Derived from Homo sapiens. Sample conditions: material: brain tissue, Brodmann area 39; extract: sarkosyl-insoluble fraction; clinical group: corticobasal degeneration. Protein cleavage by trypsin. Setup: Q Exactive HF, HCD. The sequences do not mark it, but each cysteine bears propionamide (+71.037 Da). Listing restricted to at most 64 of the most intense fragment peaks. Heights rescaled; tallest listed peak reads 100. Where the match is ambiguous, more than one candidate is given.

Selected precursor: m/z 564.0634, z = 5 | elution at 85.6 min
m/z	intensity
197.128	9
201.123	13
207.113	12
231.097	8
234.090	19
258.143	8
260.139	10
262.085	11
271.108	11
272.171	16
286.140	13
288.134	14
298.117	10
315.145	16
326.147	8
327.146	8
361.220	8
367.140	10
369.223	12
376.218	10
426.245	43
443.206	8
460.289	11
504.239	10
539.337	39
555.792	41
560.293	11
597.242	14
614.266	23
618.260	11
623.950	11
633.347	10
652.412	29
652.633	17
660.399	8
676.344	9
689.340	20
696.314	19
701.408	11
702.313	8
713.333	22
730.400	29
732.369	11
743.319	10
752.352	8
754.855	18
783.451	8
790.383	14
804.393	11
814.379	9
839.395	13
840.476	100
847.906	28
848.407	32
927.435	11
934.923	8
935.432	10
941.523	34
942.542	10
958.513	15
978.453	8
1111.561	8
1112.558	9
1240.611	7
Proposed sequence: WQQGNVFSCSVMHEALHNHYTQK via the M+1 peak [fairly confident, 90%]
PTMs: only the fixed ones
Molecular formula: C123H179N37O36S2
Theoretical neutral mass: 2814.2755 Da
Backbone bonds with an ion: 16 of 22
Neutral mass: 2815.281 Da (M+1 peak)
Annotation: y2-NH3 (258.143); b2-NH3 (298.117); b2 (315.145); y3 (376.218); b3 (443.206); b5-NH3 (597.242); b5 (614.266); y16(3+) (652.633); y5 (676.344); y11(2+) (689.340); b6-NH3 (696.314); b6 (713.333); y12(2+) (754.855); y6 (790.383); y13(2+) (804.393); y14-NH3(2+) (839.395); y14(2+) (847.906); y14(2+) M+1 (848.407); y7 (927.435); y15(2+) (934.923); y15(2+) M+1 (935.432); y16(2+) (978.453); y9 (1111.561); y9 M+1 (1112.558); y10 (1240.611)
Probably mixed in: VADIGLAAWGR [z=2] - b3 (286.140); y5 (560.293); y7 (730.400); y9 (958.513)